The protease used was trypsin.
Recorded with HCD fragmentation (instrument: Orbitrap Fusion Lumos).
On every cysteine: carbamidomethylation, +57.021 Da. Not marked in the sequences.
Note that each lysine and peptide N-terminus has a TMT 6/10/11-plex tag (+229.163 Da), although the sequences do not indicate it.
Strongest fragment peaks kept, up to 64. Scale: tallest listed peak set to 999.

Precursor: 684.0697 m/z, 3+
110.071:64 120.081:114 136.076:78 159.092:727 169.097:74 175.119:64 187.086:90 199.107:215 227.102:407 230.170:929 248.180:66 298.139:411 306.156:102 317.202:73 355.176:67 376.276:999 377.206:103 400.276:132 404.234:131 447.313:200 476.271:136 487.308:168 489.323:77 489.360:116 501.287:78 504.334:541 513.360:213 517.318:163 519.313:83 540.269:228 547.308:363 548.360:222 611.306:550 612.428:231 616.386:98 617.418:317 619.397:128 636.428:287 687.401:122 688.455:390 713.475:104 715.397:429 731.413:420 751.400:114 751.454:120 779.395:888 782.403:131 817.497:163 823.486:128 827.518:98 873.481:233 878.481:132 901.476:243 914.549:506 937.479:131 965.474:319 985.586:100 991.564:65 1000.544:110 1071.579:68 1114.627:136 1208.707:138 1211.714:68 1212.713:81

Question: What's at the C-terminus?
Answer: Lysine, i.e. K.

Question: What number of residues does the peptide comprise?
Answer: The peptide is 17 residues long.

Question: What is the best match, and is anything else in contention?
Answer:
1) VAIVTGGTEGIGFATAK	0.99

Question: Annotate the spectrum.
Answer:
m/z 120.081: F immonium
m/z 230.170: cleaved tag
m/z 376.276: y1
m/z 400.276: b2
m/z 447.313: y2
m/z 513.360: b3
m/z 548.360: y3
m/z 612.428: b4
m/z 619.397: y4
m/z 713.475: b5
m/z 823.486: y6
m/z 827.518: b7
m/z 1114.627: b10
Another precursor seems to contribute: M(+15.99)YAPAWVAPEALQK, charge 3, m/z 683.71; its peaks: y2 504.334, b2 540.269, b3 611.306, y3 617.418, y4 688.455, b5 779.395, y5 817.497, y6 914.549, b6 965.474, y7 985.586